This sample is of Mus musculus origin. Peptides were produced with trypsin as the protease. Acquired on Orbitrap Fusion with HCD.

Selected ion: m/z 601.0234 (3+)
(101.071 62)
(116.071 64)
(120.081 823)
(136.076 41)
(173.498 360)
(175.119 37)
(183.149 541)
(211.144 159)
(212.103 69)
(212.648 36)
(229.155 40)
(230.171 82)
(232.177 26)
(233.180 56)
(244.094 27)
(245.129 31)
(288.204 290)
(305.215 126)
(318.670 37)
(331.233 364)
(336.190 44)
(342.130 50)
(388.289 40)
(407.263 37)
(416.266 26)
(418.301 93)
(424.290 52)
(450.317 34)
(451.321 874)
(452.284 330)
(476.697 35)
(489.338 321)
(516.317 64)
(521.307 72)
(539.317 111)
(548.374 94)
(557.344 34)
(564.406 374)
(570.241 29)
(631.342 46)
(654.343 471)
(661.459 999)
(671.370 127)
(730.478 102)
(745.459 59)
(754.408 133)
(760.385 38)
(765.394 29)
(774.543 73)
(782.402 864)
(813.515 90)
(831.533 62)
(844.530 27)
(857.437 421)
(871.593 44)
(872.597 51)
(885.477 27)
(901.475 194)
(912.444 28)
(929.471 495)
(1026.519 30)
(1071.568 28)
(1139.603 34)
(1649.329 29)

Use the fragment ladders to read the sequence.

At charge 3+, a precursor m/z of 601.0234 gives a neutral mass of 1800.048 Da.

In the y series, reading runs from the C-terminus and begins at water plus a proton (19.018):
y1 175.119: +156.101 = R
y2 288.204: +113.085 = L/I
y4 516.317: +228.113 = possibly D + L/I, or E + V, or M + P
y5 631.342: +115.025 = D
y6 760.385: +129.043 = E
y7 857.437: +97.052 = P
y9 1071.568: +214.131 = possibly L/I + T
From: last y ion; to: whole peptide (MH+); difference: 729.49 = a gap of unknown composition

b ions: N-terminus first, starting mass one proton (1.007):
b1 418.301: +417.294 = L/I with the terminal +304.21
b2 489.338: +71.037 = A
b4 730.478: +241.140 = possibly L/I + Q
b5 831.533: +101.055 = T

From b 831.533, y 857.437 and the neutral mass: 113.09 = L/I

The steps fix [TMTpro]-LA<gap 241.140>TLPED<gap 228.113>LR, where a mass stands for residues that they leave open. L = Leu or Ile.

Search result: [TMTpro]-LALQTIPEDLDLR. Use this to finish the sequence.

241.140 Da is LQ, whose residues add up to 241.143.
228.113 Da is LD, whose residues add up to 228.111.
The peptide's calculated mass is 1800.032 Da.

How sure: 90%
Ions assigned: Q immonium (101.07) | y1 (175.12) | y2 (288.20) | cleaved tag (305.22) | b1 (418.30) | b2 (489.34) | y4 (516.32) | y5 (631.34) | b4 (730.48) | y6 (760.39) | b5-H2O (813.52) | b5 (831.53) | y7 (857.44) | y9 (1071.57)
Further peaks fit a co-eluting peptide: [TMTpro]-FSDQFPLPLK[TMTpro], 3+, precursor 600.69. Ions: y1 (451.32) | b2 (539.32) | y2 (564.41) | b3 (654.34) | y3 (661.46) | y4 (774.54) | b4 (782.40) | y5 (871.59) | b5 (929.47) | b6 (1026.52) | b7 (1139.60)